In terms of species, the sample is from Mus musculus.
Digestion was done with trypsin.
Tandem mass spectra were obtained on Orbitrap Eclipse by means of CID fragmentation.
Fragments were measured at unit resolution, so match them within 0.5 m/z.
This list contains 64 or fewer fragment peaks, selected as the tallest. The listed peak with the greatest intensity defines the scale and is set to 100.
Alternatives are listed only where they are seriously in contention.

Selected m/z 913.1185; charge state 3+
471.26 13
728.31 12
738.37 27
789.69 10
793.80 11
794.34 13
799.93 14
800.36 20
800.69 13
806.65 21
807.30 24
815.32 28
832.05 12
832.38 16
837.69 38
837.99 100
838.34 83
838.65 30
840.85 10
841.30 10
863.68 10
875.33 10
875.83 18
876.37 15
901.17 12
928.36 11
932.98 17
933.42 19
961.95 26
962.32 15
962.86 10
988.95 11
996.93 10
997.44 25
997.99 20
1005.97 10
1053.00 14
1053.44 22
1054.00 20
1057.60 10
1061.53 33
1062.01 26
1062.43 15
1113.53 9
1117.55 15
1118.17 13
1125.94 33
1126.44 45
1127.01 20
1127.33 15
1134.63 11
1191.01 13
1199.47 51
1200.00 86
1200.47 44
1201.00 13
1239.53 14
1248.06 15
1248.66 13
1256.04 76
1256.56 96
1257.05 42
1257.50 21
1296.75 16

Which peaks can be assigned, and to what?
471.26 is y4 | 728.31 is y7 | 738.37 is y14++ | 815.32 is y8 | 837.99 is y22+++ | 841.30 is b14++ | 875.83 is y16++ or y23+++ | 928.36 is y9 | 932.98 is y17++ | 961.95 is b16++ | 997.44 is y18++ | 1057.60 is y10 | 1061.53 is y19++ | 1126.44 is y20++ | 1134.63 is b9 | 1200.00 is y21++ | 1239.53 is b22++ | 1256.56 is y22++

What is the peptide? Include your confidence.
IIIFEQENFQGHSHELSGPCPNLK
Chance of being right: 99%
Lower-ranked matches: n/a

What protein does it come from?
Beta-crystallin B2 (Crybb2, P62696), residues 19 to 42.